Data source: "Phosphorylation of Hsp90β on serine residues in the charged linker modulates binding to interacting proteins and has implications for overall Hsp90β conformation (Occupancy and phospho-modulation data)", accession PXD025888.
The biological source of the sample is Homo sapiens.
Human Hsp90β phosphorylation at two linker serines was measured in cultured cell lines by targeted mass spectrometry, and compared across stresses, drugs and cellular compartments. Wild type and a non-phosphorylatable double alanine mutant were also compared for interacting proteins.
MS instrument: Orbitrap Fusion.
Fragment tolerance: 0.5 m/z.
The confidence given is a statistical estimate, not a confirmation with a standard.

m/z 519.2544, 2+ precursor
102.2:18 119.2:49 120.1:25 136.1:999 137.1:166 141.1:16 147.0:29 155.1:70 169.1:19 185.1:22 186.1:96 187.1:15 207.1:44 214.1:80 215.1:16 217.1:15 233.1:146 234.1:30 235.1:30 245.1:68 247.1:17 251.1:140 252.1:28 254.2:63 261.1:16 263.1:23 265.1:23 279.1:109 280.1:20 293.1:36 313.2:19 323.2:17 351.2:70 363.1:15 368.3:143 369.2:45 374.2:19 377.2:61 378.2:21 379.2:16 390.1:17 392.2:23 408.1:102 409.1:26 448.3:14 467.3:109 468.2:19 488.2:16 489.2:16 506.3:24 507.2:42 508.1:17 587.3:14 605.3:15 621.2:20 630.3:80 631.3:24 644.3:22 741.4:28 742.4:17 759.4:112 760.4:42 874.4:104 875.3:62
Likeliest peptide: YDEYVNVK(+8.01) (confidence 0.99)
Formula: C41[13C]6H68N8[15N]2O16
Calculated mass: 1036.4957 Da
Mass error: -1.4 ppm
Matched intensity: 35%
Bond coverage: 7 of 7
Protein's organism: Homo sapiens
Precursor neutral mass: 1036.494 Da
Fragment ions:
102.2 18 n/a
119.2 49 n/a
120.1 25 n/a
136.1 999 n/a
137.1 166 n/a
141.1 16 n/a
147.0 29 n/a
155.1 70 y1
169.1 19 n/a
185.1 22 n/a
186.1 96 n/a
187.1 15 n/a
207.1 44 n/a
214.1 80 n/a
215.1 16 n/a
217.1 15 n/a
233.1 146 n/a
234.1 30 n/a
235.1 30 n/a
245.1 68 n/a
247.1 17 n/a
251.1 140 a2
252.1 28 n/a
254.2 63 y2
261.1 16 n/a
263.1 23 n/a
265.1 23 n/a
279.1 109 b2
280.1 20 n/a
293.1 36 n/a
313.2 19 n/a
323.2 17 n/a
351.2 70 y3-NH3
363.1 15 n/a
368.3 143 y3
369.2 45 y3 13C
374.2 19 n/a
377.2 61 n/a
378.2 21 n/a
379.2 16 n/a
390.1 17 n/a
392.2 23 n/a
408.1 102 b3
409.1 26 b3 13C
448.3 14 n/a
467.3 109 y4
468.2 19 y4 13C
488.2 16 n/a
489.2 16 n/a
506.3 24 n/a
507.2 42 n/a
508.1 17 n/a
587.3 14 n/a
605.3 15 n/a
621.2 20 n/a
630.3 80 y5
631.3 24 y5 13C
644.3 22 n/a
741.4 28 y6-H2O
742.4 17 n/a
759.4 112 y6
760.4 42 y6 13C
874.4 104 y7
875.3 62 y7 13C